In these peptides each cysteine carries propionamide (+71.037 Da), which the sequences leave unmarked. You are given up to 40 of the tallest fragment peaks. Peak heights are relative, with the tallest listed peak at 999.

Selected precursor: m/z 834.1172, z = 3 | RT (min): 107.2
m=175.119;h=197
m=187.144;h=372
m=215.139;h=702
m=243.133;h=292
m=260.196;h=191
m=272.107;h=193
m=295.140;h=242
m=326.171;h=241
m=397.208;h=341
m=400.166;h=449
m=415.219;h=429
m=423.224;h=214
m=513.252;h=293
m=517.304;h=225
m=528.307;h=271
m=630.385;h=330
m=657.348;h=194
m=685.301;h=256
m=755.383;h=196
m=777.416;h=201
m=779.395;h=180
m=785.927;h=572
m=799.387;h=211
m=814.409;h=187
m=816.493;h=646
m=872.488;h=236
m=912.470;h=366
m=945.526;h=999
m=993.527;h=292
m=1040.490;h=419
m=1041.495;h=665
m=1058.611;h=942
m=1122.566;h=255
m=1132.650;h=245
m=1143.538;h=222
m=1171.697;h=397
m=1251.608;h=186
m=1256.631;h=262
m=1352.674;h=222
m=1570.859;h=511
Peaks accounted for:
* 945.526 = y8
* 1058.611 = y9
* 215.139 = a2
* 816.493 = y7
* 785.927 = y13++
* 1570.859 = y13
* 400.166 = internal PCQ
* 415.219 = b4
* 1171.697 = y10
* 912.470 = b9-H2O
* 397.208 = b4-H2O
* 630.385 = y5
* 513.252 = internal PCQL
* 243.133 = b2
* 528.307 = b5
* 326.171 = b3-H2O
* 517.304 = y4
* 777.416 = y13-NH3++
* 755.383 = internal PCQLLE
* 657.348 = b6
* 272.107 = internal PC
* 260.196 = y2
Sequence: EITAIESSVPCQLLESVLQELK (99%)
Chemical formula: C109H186N26O38S; Monoisotopic mass: 2499.3142 Da; Mass error: +6.2 ppm; Protein's organism: Homo sapiens

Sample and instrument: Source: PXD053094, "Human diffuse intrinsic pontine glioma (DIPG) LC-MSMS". The sample material stems from Homo sapiens. Whole-cell lysates of DIPG cells immunoprecipitated with anti-Flag affinity gel, eluates run on SDS-PAGE, Coomassie-stained bands excised, in-gel digested and analysed by LC-MS/MS on a Q Exactive HF; database search against human UniProt at 1% FDR. Recorded for this sample: material: anti-Flag immunoprecipitate from whole-cell lysate; extract: Flag affinity pull-down, SDS-PAGE gel bands. The proteins underwent trypsin digestion. Tandem mass spectra were obtained on Q Exactive HF by means of HCD fragmentation.